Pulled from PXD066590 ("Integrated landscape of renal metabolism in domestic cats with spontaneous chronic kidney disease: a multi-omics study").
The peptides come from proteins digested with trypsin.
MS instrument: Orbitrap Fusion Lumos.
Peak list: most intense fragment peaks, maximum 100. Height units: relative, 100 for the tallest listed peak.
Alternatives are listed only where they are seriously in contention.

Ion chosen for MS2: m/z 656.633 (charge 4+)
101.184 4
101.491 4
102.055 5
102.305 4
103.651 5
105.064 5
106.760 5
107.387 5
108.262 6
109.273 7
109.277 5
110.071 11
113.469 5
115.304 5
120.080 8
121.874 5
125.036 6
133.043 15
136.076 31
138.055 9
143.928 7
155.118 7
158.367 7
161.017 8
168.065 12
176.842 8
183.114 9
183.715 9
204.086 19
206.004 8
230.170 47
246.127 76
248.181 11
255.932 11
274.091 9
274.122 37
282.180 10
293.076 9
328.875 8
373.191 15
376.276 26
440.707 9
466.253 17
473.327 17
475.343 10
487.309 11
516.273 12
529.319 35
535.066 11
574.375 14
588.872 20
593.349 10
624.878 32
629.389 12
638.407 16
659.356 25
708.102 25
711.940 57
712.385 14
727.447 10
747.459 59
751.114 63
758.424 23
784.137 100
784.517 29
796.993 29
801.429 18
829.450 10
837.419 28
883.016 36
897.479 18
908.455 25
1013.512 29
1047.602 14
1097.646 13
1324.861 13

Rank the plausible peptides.
C(cam)LVEK(tmt)GDVAFVK(tmt)DQTVK(tmt)
Estimated probability: 0.99

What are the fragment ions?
{"imm E": 102.055, "imm F": 120.080, "a1": 133.043, "intact tag": 230.170, "a2": 246.127, "b2": 274.122, "b3": 373.191, "y1": 376.276, "y2": 475.343, "int EK(tmt)": 487.309, "b7^2": 516.273, "y6^2": 588.872, "y7^2": 638.407, "int EK(tmt)GD": 659.356, "y13^3": 708.102, "y8^2": 711.940, "y9^2": 747.459, "y14^3": 751.114, "y15^3": 784.137, "y10^2": 796.993, "y12^2": 883.016}

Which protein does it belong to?
Serotransferrin (TF, A0ABI7XZV6), residues 552 to 568.

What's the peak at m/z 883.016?
The ion y12^2 gives the peak at m/z 883.016; it corresponds to the last 12 residues (GDVAFVKDQTVK), charge 2+.